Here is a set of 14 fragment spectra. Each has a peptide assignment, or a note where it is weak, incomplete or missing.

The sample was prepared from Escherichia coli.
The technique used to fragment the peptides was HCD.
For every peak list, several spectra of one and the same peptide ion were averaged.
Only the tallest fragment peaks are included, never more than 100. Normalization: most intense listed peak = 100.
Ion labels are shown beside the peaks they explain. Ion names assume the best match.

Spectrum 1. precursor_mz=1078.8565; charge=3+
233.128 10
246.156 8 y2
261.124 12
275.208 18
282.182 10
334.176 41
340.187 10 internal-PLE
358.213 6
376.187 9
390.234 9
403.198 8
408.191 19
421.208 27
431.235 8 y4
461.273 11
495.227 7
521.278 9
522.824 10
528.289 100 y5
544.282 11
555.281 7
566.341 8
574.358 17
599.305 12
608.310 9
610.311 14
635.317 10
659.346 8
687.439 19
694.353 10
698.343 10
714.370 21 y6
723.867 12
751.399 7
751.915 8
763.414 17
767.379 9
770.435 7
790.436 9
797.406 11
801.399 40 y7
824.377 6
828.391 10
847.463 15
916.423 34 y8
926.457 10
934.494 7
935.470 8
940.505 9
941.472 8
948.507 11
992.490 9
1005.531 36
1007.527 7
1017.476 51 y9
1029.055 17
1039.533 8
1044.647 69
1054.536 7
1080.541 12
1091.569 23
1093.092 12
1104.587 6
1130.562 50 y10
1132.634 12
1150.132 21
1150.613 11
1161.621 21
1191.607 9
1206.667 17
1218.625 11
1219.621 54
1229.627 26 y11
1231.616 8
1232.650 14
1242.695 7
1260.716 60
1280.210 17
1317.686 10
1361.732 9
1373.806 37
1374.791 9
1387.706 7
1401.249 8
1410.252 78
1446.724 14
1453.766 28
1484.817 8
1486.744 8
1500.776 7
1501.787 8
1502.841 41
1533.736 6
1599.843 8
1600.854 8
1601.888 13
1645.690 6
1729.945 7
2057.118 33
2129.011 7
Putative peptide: Q[-17.0265]PTLVDNEGNPLEGATEGSLVITDSWPGQAR (0.90)

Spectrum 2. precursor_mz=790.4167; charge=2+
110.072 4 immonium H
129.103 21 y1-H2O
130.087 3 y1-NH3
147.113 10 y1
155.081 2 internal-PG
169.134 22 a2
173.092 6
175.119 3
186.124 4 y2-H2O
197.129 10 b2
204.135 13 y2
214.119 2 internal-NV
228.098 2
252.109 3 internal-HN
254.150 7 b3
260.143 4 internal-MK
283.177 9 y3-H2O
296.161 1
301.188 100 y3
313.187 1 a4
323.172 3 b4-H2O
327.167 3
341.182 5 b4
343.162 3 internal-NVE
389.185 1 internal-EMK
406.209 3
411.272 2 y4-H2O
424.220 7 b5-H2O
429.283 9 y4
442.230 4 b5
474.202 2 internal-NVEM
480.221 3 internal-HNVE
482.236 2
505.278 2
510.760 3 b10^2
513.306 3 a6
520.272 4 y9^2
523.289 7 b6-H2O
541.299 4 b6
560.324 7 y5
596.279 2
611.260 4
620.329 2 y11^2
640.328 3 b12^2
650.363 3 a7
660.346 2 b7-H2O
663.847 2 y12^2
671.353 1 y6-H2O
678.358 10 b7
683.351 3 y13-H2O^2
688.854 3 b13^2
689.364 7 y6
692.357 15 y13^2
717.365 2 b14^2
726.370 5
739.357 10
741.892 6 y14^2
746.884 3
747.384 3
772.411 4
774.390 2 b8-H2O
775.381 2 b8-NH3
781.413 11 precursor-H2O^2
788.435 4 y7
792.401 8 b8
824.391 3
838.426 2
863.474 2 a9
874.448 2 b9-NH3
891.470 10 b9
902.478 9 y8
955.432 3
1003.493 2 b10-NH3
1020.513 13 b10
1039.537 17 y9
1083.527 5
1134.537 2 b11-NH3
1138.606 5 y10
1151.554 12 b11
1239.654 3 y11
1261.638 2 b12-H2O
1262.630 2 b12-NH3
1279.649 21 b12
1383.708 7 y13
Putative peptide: PVGSTVHNVEMKPGK (0.99)

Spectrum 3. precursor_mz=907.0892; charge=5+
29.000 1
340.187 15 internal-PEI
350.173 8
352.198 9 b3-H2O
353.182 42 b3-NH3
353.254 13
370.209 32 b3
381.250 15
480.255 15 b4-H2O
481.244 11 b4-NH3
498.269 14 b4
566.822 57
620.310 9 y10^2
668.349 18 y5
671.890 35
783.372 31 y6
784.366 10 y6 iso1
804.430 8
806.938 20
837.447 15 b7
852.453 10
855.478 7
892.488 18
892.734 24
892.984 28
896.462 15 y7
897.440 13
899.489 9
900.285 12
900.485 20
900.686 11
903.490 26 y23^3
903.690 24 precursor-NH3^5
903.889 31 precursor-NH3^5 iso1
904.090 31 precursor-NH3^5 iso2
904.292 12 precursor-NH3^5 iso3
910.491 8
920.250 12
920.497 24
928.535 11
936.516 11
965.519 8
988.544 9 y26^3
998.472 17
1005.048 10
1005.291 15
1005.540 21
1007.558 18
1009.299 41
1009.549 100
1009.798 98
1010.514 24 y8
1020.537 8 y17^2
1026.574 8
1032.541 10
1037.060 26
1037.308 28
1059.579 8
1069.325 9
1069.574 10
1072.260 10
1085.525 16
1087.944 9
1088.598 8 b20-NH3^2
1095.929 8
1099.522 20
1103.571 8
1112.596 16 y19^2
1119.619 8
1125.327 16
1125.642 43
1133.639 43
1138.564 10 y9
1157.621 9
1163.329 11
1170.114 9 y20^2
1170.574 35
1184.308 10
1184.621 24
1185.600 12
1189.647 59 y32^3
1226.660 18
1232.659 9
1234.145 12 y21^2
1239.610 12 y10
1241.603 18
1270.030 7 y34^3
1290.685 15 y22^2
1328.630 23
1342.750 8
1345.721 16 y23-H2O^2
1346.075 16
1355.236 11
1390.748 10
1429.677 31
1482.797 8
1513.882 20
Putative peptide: QLQQPEIQPNAAHLALAKLQDALGDRFLLVTQNIDNLHER (0.90)

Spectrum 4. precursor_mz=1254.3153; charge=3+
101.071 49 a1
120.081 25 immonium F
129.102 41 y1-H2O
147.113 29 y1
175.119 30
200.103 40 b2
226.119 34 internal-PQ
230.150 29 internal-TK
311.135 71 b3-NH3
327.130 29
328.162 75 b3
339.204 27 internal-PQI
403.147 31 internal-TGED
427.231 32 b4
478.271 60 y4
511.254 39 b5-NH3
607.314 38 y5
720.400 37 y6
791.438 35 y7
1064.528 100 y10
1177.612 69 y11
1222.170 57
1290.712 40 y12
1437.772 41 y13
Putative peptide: QAQVTKPQIQQTGEDITQDTLFLLGSEALESMIK (0.90)

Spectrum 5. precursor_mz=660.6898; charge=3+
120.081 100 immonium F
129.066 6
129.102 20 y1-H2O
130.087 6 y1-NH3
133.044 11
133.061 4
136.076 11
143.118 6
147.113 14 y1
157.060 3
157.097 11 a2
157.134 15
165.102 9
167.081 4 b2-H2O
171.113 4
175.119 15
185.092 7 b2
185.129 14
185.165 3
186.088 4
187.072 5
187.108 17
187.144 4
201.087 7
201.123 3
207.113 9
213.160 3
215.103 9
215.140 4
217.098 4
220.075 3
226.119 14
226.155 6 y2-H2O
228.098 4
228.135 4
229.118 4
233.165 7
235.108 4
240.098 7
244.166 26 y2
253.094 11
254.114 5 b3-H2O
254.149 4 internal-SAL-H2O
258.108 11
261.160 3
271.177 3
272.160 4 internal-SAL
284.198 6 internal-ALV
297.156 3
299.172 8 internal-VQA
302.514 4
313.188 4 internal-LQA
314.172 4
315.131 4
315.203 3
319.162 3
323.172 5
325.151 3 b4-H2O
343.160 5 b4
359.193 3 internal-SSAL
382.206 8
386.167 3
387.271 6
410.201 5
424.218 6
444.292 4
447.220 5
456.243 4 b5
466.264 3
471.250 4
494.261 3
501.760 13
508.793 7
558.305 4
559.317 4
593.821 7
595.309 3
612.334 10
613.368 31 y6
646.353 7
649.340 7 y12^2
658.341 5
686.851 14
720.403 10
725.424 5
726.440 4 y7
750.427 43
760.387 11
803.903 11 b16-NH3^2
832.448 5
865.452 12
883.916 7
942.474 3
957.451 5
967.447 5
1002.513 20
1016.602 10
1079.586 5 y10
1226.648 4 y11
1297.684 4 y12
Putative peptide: PSSALVQAFSEHLQAGLPK (0.99)

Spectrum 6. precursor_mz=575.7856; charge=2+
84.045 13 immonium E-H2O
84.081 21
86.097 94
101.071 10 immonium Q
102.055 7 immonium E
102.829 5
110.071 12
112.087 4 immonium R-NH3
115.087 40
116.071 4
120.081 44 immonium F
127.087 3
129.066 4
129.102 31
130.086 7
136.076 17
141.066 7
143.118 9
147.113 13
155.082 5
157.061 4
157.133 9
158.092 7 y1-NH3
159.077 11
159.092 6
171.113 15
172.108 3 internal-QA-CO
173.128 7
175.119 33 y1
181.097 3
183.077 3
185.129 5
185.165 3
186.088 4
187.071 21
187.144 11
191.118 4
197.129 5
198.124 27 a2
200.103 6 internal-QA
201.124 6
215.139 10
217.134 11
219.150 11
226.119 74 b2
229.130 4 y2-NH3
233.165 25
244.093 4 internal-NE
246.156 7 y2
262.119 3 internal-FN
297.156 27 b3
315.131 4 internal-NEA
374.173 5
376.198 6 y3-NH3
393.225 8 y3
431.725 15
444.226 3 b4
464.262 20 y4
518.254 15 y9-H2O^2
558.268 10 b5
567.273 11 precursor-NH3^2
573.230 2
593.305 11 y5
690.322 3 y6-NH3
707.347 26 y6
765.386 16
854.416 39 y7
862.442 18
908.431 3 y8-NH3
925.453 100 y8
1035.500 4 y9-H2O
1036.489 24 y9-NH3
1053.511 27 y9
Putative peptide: PQAFNEAFAR (0.99)

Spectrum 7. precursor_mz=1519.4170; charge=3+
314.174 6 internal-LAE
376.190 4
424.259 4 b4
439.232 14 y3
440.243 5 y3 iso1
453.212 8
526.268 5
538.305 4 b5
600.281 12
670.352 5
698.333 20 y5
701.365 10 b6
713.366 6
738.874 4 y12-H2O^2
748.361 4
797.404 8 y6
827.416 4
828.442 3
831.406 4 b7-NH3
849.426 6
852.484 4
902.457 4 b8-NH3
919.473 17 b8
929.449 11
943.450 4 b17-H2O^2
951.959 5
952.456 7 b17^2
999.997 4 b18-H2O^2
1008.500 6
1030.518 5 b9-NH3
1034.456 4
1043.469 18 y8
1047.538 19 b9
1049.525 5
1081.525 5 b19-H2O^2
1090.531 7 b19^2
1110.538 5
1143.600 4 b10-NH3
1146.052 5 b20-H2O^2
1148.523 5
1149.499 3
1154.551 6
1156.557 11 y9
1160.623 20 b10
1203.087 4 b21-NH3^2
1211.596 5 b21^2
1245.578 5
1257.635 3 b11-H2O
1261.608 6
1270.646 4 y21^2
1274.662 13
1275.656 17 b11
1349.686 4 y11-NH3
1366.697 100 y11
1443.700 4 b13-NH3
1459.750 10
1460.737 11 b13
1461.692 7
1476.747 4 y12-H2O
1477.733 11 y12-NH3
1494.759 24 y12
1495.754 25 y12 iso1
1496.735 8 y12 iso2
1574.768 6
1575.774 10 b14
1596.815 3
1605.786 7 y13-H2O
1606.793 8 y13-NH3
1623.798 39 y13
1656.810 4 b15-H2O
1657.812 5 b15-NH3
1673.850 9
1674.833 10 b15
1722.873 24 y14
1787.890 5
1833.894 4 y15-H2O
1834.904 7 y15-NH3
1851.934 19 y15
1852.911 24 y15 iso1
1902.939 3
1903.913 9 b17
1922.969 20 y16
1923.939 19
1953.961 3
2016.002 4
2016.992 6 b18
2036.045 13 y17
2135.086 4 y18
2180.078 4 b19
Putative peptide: Q[-17.0265]ALKNYFAQLN[+0.9840]GQDVNDLYELVLAEVEQPLLDMVMQYTR (0.95)

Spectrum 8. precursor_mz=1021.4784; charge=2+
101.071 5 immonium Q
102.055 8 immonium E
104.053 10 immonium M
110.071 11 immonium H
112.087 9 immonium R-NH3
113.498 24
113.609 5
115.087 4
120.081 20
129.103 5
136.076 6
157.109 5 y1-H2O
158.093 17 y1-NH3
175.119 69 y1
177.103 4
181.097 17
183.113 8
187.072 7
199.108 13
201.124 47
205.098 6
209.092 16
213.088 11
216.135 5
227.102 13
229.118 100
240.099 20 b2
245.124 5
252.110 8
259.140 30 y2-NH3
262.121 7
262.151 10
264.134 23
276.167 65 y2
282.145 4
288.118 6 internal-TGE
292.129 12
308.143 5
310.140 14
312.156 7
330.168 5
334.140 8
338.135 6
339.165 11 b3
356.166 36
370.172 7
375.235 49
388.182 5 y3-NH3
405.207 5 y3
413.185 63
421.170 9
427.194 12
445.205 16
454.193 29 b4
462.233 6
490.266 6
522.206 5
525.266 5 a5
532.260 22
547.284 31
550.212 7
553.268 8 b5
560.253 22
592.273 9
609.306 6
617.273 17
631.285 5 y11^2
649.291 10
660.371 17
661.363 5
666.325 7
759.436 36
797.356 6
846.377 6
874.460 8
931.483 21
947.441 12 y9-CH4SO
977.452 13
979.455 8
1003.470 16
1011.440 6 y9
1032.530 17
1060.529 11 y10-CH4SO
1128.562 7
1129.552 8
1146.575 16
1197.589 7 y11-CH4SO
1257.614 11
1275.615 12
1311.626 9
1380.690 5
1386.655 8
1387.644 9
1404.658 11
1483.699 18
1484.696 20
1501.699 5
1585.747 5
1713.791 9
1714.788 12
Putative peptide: Q[-17.0265]QVDVIN[+0.9840]HLTGEAM[+15.9949]TETR (0.99)

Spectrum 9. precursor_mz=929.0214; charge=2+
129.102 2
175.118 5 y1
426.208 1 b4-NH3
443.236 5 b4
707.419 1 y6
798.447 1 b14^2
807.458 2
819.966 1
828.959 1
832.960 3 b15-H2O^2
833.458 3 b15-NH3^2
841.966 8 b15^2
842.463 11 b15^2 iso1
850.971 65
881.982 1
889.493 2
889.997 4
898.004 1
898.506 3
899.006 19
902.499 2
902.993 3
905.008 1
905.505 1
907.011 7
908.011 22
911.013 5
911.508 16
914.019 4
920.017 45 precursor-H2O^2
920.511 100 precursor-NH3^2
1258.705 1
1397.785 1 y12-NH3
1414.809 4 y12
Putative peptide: QTGRPHGFLRKFGLSR (0.90)

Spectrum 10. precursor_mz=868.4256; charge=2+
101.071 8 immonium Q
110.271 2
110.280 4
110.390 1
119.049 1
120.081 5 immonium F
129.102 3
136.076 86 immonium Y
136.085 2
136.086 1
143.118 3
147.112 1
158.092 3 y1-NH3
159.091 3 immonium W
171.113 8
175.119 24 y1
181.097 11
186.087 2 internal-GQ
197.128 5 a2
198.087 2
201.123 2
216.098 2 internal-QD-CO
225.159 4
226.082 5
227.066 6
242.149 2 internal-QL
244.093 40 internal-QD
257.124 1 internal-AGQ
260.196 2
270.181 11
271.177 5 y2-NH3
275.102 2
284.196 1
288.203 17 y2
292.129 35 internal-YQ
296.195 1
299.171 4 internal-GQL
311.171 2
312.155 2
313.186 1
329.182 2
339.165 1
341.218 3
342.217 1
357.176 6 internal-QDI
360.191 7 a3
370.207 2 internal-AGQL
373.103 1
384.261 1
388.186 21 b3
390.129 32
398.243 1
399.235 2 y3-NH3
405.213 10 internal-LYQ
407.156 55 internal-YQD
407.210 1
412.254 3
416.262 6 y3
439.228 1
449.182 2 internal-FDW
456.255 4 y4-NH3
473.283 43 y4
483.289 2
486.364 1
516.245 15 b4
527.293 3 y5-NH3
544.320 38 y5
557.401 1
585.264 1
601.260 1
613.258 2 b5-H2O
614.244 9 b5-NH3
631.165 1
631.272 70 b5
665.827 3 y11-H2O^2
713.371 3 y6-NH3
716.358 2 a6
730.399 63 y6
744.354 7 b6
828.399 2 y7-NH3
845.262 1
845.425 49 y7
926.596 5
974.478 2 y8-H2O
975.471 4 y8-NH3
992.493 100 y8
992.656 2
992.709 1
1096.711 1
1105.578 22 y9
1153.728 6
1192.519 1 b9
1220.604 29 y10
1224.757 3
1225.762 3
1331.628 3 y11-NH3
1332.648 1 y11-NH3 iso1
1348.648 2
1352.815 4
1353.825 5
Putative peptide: Q[-17.0265]LYQDIFDWAGQLR (0.99)

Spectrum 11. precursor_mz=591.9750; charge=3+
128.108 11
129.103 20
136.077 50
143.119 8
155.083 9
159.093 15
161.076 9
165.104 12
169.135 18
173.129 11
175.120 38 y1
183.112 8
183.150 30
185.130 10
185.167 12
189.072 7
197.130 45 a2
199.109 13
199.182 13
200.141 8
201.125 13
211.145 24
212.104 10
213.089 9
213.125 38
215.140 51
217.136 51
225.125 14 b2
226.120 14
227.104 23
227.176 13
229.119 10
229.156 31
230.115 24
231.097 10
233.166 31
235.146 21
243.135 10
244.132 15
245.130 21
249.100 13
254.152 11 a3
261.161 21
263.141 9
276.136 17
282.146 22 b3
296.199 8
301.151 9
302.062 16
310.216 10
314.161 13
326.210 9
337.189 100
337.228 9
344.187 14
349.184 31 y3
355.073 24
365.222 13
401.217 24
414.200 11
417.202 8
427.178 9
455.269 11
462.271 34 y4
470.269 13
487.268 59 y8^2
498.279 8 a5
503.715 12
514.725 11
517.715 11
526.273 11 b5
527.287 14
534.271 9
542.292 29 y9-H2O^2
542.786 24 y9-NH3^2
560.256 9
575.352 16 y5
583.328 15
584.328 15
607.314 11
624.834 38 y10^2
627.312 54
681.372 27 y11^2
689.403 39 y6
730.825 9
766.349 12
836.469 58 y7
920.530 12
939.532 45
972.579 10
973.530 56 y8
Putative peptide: Q[-17.0265]IGMIFQHFNLLSSR (0.99)

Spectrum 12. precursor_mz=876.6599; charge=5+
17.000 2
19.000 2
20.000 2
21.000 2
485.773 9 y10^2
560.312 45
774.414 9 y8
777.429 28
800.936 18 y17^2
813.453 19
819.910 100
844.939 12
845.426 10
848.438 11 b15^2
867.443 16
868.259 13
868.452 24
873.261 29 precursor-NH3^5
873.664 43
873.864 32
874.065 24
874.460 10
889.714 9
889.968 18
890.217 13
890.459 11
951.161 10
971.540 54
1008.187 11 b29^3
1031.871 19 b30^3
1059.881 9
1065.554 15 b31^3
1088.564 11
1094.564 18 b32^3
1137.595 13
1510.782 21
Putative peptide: RDVKPVESRPASPFENTAPARPTSSTATAATSKPVTSVASGPR (0.60); anything else (0.40)

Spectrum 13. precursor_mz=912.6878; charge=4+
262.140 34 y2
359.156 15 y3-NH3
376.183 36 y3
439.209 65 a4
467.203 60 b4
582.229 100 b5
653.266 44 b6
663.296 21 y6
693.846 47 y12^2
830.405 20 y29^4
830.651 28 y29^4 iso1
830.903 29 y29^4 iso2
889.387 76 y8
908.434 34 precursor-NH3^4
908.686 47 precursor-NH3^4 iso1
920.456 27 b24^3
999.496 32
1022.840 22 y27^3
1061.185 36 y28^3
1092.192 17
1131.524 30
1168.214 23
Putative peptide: Q[-17.0265]AFHDASFMLRPAHQQQVADILRDPEASENDK (0.90)

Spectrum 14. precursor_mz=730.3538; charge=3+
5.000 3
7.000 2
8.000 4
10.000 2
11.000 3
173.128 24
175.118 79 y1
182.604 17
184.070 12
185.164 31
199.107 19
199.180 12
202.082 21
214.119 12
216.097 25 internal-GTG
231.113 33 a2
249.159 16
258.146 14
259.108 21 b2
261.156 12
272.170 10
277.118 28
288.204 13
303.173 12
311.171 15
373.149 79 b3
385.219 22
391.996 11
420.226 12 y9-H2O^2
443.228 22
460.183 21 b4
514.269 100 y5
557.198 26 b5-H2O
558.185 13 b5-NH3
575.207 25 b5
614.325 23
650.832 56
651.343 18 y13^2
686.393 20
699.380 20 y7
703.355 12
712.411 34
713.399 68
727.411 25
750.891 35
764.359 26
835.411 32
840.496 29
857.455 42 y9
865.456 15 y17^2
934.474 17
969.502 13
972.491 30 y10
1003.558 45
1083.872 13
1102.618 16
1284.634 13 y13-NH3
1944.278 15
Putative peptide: Q[-17.0265]FNSDITVTN[+0.9840]LDGTGKPANGR (0.75); Q[-17.0265]FN[+0.9840]SDITVTNLDGTGKPANGR (0.20)
Same sequence; the site is what is uncertain.